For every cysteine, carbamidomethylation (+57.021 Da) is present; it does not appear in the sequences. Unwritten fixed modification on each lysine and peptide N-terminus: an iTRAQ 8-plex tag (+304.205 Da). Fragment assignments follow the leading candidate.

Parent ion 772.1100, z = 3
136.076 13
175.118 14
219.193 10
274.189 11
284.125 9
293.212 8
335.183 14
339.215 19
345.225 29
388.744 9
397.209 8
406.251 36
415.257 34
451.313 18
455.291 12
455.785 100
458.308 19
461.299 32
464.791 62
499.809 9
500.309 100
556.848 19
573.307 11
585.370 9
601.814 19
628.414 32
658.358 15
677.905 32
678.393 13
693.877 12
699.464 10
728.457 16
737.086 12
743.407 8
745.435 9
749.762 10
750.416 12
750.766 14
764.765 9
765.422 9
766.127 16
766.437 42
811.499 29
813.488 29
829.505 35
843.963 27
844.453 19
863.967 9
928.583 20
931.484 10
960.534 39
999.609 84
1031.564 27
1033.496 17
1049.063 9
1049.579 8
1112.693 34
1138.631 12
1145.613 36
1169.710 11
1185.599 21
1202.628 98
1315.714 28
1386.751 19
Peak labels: y1 at 175.118, y2 at 274.189, y3 at 345.225, y4 at 458.308, y6 at 628.414, y8 at 813.488, y9 at 960.534, y10 at 1031.564, y11 at 1145.613, y11++ at 573.307, y12 at 1202.628, y12++ at 601.814, y13 at 1315.714, y13++ at 658.358, y14 at 1386.751, y14++ at 693.877, y15++ at 743.407, b2 at 461.299, b5 at 728.457, b6 at 829.505, b7 at 928.583, b8 at 999.609, b9 at 1112.693, b10 at 1169.710, y12-CH4SO at 1138.631, y12-NH3 at 1185.599, b6-H2O at 811.499, precursor-NH3+++ at 766.437
Top hit: GVPVATVAIGNAM[Oxidation]NAGLLAVR [confident, 99%]
Chemical formula: C94[13C]7H176N29[15N]O29S
Theoretical neutral mass: 2313.3145 Da
Error: -2.7 ppm
Explained intensity: 52%
Backbone bonds with an ion: 15 of 20
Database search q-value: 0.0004
Measured neutral mass: 2313.308 Da

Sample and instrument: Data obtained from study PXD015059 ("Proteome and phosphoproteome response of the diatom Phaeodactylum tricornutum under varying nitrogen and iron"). Sample origin: Phaeodactylum tricornutum. Sample details: material: cells. The sample was digested using trypsin. Source instrument: LTQ Orbitrap Velos.